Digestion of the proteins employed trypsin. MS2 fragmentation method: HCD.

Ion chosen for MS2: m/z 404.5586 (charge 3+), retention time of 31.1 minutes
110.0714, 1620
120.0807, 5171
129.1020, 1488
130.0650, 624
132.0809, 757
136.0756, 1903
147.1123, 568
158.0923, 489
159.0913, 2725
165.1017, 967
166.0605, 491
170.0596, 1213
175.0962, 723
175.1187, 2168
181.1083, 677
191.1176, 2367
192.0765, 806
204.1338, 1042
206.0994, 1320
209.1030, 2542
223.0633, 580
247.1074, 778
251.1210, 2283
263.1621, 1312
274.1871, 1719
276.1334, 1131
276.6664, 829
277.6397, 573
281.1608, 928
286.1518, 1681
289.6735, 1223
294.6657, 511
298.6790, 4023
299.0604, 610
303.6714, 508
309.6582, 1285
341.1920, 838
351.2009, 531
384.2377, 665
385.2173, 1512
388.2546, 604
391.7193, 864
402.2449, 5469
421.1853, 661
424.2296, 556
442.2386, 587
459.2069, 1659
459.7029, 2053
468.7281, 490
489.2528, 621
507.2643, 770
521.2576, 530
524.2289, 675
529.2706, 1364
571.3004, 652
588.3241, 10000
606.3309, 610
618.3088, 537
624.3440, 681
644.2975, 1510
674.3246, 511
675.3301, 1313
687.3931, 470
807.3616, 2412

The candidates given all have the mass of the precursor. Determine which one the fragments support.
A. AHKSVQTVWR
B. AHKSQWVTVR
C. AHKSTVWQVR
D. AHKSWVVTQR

Result: C, AHKSTVWQVR. Matches among the b and y ions: 4 for A, 4 for B, 9 for C and 3 for D.

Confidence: 0.99
Peak assignments:
175.1187 → y1
274.1871 → y2
402.2449 → y3
588.3241 → y4
294.6657 → y4^2
687.3931 → y5
209.1030 → b2
424.2296 → b4
624.3440 → b6
158.0923 → y1-17
384.2377 → y3-18
385.2173 → y3-17
571.3004 → y4-17
286.1518 → y4-17^2
507.2643 → b5-18
606.3309 → b6-18
303.6714 → b6-18^2
181.1083 → a2
110.0714 → immonium H
159.0913 → immonium W